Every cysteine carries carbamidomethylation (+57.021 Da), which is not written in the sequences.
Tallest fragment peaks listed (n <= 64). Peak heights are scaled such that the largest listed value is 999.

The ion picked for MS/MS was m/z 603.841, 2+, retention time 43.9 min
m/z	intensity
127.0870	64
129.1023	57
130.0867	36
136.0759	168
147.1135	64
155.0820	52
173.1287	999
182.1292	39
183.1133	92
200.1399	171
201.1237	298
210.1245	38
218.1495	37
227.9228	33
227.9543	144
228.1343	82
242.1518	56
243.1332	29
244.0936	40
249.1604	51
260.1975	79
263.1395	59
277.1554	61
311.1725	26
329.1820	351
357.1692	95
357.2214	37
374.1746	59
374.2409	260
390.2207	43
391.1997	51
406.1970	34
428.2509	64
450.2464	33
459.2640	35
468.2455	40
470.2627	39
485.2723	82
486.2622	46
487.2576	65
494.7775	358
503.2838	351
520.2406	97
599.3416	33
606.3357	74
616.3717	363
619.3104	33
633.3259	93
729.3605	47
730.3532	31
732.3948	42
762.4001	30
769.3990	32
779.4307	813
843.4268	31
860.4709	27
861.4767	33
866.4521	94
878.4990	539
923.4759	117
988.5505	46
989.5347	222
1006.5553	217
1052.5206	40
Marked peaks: y1 at 147.1135; y2 at 260.1975; y3 at 374.2409; y4 at 503.2838; y5 at 616.3717; y6 at 779.4307; y6^2 at 390.2207; y7 at 878.4990; y8 at 1006.5553; b2 at 201.1237; b3 at 329.1820; b4 at 428.2509; y1-18 at 129.1023; y1-17 at 130.0867; y4-18 at 485.2723; y4-17 at 486.2622; y5-17 at 599.3416; y6-17 at 762.4001; y7-17 at 861.4767; y8-18 at 988.5505; y8-17 at 989.5347; y8-18^2 at 494.7775; b2-18 at 183.1133; b3-18 at 311.1725; a2 at 173.1287; int. QV-28 at 200.1399; int. QV at 228.1343; int. LQ at 242.1518; int. LE at 243.1332; int. EN at 244.0936; int. YL-28 at 249.1604; int. VY at 263.1395; int. YL at 277.1554; int. QVY at 391.1997; int. YLE at 406.1970; int. LENL at 470.2627; int. YLEN at 520.2406; Y immonium at 136.0759
Top hit: SLQVYLENLK
ID confidence: 0.99
Other contenders: none in contention
PTMs: none | Elemental formula: C55H91N13O17 | Monoisotopic mass: 1205.6656 Da | Matched intensity: 82%

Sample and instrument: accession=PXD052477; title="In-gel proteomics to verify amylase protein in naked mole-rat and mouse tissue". The study's record names Mus musculus and Heterocephalus glaber. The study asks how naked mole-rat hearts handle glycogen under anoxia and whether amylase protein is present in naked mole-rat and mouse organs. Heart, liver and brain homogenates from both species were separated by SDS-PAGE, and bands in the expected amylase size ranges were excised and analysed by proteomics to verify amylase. Recorded for this sample: extract: in-gel tryptic digest. Digested with trypsin. Fragment spectra were generated by HCD and measured on Orbitrap Exploris 480.